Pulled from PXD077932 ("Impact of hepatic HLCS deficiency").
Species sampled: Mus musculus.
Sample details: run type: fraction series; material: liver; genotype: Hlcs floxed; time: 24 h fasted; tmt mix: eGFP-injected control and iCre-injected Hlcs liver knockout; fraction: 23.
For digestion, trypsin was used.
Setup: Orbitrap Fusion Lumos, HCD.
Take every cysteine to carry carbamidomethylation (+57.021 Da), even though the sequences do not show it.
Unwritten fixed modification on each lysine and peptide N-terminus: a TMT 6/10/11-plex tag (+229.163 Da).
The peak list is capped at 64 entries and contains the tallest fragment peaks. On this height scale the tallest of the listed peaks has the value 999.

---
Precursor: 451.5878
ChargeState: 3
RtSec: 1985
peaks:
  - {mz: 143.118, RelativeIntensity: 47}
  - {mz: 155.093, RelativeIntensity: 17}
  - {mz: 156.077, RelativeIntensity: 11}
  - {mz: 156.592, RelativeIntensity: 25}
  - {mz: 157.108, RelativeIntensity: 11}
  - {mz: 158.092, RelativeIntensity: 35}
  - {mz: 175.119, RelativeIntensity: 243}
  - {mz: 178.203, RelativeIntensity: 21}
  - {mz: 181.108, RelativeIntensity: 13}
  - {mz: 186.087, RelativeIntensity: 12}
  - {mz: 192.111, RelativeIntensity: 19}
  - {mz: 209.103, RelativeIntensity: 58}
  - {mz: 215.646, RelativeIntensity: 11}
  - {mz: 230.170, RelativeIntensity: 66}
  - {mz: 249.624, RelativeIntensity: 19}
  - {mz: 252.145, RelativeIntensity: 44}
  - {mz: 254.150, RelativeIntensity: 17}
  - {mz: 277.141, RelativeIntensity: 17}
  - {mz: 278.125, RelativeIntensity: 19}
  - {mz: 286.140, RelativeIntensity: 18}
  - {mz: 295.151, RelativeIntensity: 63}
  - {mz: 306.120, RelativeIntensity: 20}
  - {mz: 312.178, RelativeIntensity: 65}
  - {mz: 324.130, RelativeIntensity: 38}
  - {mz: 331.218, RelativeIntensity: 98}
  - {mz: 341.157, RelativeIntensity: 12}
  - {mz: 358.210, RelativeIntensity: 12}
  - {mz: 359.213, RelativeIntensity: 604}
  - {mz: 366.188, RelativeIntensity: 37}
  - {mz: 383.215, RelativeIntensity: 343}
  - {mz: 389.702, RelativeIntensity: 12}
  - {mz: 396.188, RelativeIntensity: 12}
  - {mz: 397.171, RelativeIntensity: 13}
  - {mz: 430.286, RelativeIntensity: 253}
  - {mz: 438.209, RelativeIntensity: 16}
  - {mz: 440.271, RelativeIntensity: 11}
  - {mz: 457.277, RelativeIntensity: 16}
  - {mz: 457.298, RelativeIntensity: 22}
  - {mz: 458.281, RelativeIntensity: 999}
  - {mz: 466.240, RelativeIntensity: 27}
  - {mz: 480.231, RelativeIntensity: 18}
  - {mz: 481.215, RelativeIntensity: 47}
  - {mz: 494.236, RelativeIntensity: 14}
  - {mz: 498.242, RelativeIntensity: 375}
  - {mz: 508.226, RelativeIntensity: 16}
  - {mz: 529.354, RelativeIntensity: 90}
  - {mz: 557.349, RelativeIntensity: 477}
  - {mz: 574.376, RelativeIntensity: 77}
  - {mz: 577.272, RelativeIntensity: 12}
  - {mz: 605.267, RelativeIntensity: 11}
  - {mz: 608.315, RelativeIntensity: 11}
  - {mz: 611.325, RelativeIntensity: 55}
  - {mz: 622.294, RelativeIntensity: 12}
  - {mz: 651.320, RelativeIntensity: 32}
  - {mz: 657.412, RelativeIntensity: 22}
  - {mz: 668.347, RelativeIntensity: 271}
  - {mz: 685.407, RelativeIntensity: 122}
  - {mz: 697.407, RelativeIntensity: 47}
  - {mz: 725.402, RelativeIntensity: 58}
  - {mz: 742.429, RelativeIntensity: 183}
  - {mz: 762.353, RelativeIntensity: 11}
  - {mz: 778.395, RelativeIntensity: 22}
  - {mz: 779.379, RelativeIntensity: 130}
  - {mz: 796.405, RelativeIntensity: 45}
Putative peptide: EVVQGIDAHR, very strong, 99%
Mods: only the fixed ones; Calculated mass: 1351.7411 Da; Mass error: +0.3 ppm; Share of listed intensity explained: 90%; From protein: FGGY carbohydrate kinase domain-containing protein (Fggy, A2AJL3); Taxon: Mus musculus
Explained peaks:
- 458.281: b2
- 359.213: b1
- 557.349: b3
- 498.242: y4
- 383.215: y3
- 668.347: y6
- 430.286: a2
- 175.119: y1
- 742.429: b5
- 779.379: y7-NH3
- 685.407: b4
- 331.218: a1
- 529.354: a3
- 230.170: tag ion
- 312.178: y2
- 295.151: y2-NH3
- 725.402: b5-NH3
- 209.103: internal-AH
- 611.325: y5
- 481.215: y4-NH3
- 796.405: y7
- 324.130: internal-DAH
- 366.188: y3-NH3
- 158.092: y1-NH3
- 651.320: y6-NH3
- 156.592: y2(2+)
- 778.395: y7-H2O
- 657.412: a4
- 192.111: y3(2+)
- 249.624: y4(2+)
- 480.231: y4-H2O
- 286.140: internal-GID
- 181.108: internal-AH-CO
- 389.702: y7-H2O(2+)
- 186.087: internal-QG
- 157.108: y1-H2O
- 440.271: b2-H2O